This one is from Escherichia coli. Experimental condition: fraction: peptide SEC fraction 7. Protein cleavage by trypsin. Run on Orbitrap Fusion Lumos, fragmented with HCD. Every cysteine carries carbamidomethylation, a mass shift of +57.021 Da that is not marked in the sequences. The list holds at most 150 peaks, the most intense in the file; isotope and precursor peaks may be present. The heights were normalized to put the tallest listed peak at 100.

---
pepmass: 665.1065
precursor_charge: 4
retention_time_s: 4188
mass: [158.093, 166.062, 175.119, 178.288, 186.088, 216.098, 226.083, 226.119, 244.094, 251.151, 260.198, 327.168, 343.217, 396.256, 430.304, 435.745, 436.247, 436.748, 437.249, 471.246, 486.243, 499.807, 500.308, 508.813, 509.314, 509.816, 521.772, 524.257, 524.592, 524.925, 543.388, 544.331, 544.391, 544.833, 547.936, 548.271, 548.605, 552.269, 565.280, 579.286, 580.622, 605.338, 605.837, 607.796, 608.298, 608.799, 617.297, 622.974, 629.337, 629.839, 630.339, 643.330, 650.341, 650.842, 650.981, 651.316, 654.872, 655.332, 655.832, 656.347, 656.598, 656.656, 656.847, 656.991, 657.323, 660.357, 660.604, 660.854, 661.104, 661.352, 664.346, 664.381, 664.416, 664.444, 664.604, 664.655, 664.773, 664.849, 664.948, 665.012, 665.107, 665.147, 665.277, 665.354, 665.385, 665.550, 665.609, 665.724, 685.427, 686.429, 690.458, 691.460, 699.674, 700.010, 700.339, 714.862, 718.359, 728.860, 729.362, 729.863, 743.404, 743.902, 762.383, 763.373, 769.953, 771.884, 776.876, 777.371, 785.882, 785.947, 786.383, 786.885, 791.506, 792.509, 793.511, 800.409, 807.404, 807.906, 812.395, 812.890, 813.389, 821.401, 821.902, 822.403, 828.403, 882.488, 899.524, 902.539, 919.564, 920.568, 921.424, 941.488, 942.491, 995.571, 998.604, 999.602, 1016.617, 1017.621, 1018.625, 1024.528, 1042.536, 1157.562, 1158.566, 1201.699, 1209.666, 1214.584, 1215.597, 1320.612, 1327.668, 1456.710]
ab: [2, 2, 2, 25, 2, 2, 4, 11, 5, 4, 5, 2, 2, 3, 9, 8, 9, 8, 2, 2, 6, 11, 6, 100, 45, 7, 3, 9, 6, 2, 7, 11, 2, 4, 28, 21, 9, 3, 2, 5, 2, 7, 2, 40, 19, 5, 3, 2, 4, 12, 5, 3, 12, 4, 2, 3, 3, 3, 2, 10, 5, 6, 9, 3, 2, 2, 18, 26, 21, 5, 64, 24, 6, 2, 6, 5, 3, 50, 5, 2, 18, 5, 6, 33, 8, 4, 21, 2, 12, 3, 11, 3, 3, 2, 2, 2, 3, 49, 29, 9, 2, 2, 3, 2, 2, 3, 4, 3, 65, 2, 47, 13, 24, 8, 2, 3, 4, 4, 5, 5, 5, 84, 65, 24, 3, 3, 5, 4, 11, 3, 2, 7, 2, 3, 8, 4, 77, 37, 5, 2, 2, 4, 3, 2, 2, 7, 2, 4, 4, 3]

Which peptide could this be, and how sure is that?
1. IHYREEITDGLENAPQTFIGLLK [very strong, 99%]

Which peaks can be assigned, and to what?
y9²⁺ 508.813, b14²⁺ 821.401, y9 1016.617, b14²⁺ M+1 821.902, b13²⁺ 785.882, b12²⁺ 728.860, b13²⁺ M+1 786.383, y9²⁺ M+1 509.314, b10²⁺ 607.796, y9 M+1 1017.621, parent⁴⁺ M+1 665.354, b12²⁺ M+1 729.362, b14³⁺ 547.936, parent-NH3⁴⁺ 660.854, b14²⁺ M+2 822.403, y7 791.506, parent⁴⁺ M+2 665.609, b14³⁺ M+1 548.271, parent-NH3⁴⁺ M+1 661.104, b10²⁺ M+1 608.298, parent-H2O⁴⁺ 660.604, parent⁴⁺ 665.107, b13²⁺ M+2 786.885, internal PQ 226.119, y8 919.564, y10²⁺ 544.331, y9-H2O²⁺ 499.807, y6 690.458, b14³⁺ M+2 548.605, y4 430.304, b13³⁺ 524.257, b12²⁺ M+2 729.863, y7 M+1 792.509, y9-H2O 998.604, b7 941.488, y5 543.388, y9²⁺ M+2 509.816, b10 1214.584, b13³⁺ M+1 524.592, b17³⁺ 656.656, b12³⁺ 486.243, y9-H2O²⁺ M+1 500.308, y9 M+2 1018.625, b10²⁺ M+2 608.799, b14-NH3²⁺ 812.890, internal EN 244.094, parent-NH3⁴⁺ M+2 661.352, y2 260.198, b9²⁺ 579.286, b14-NH3²⁺ M+1 813.389, b14-H2O²⁺ 812.395, b13-H2O²⁺ 776.876, y10²⁺ M+1 544.833, internal EN-H2O 226.083, y9-H2O M+1 999.602, b11 1327.668, b9 1157.562, y8-NH3 902.539, b2 251.151, b6 828.403, y8 M+1 920.568, y7²⁺ 396.256, b12 1456.710, b11-H2O²⁺ 655.332, b8²⁺ 521.772, b9 M+1 1158.566, b17³⁺ M+1 656.991, b20³⁺ 762.383, y6 M+1 691.460, a6 800.409, y11 1201.699, internal PQT 327.168, internal NA-CO 158.093, y5 M+1 544.391, b16³⁺ 622.974, internal EN-CO 216.098, b17³⁺ M+2 657.323, b7 M+1 942.491, b8 1042.536, b10 M+1 1215.597, b13³⁺ M+2 524.925, y7 M+2 793.511, b7²⁺ 471.246, internal NA 186.088, b8-H2O 1024.528, b11-H2O²⁺ M+1 655.832